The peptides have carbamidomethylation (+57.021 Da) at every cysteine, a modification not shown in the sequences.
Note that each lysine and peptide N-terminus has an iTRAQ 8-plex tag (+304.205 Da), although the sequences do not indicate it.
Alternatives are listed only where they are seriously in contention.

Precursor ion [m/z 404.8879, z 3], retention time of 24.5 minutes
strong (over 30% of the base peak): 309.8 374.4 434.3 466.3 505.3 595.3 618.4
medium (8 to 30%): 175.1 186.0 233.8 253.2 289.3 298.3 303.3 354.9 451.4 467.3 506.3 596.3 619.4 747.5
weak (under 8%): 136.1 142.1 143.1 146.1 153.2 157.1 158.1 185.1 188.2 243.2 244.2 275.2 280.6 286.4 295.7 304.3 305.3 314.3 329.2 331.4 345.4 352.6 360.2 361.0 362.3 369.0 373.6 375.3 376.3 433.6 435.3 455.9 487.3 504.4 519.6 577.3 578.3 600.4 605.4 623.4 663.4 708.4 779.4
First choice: EALEYQR, secure, 99%
Mods: only the fixed ones; Elemental formula: C46[13C]7H85N14[15N]O17; Calculated monoisotopic mass: 1211.6453 Da; Precursor mass error: -2.8 ppm; Share of listed intensity explained: 77%; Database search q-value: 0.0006; From protein: SWI/SNF related, matrix associated, actin dependent regulator of chromatin, subfamily c, member 2 (Smarcc2, D4A510); Protein positions: 949-955; Precursor neutral mass: 1211.642 Da; Order not fixed by the main ion series: none
Explained peaks: 505.3 (b2), 595.3 (y4), 466.3 (y3), 434.3 (b1), 309.8 (b3^2), 374.4 (b4^2), 618.4 (b3), 354.9 (y5^2), 596.3 (y4 M+1), 467.3 (y3 M+1), 506.3 (b2 M+1), 747.5 (b4), 289.3 (y4-H2O^2), 303.3 (y2), 298.3 (y4^2), 233.8 (y3^2), 175.1 (y1), 619.4 (b3 M+1), 253.2 (b2^2), 708.4 (y5), 158.1 (y1-NH3), 136.1 (immonium Y), 435.3 (b1 M+1), 157.1 (y1-H2O), 487.3 (b2-H2O), 600.4 (b3-H2O), 779.4 (y6)

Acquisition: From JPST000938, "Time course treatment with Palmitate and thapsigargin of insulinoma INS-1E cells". The origin of the sample is Rattus rattus. Experimental condition: material: INS-1E insulinoma cells; strain: INS-1E. Protease used: trypsin. The measurements used LTQ Orbitrap Velos as the mass spectrometer and CID for fragmentation. Expect fragment mass errors of up to 0.5 m/z.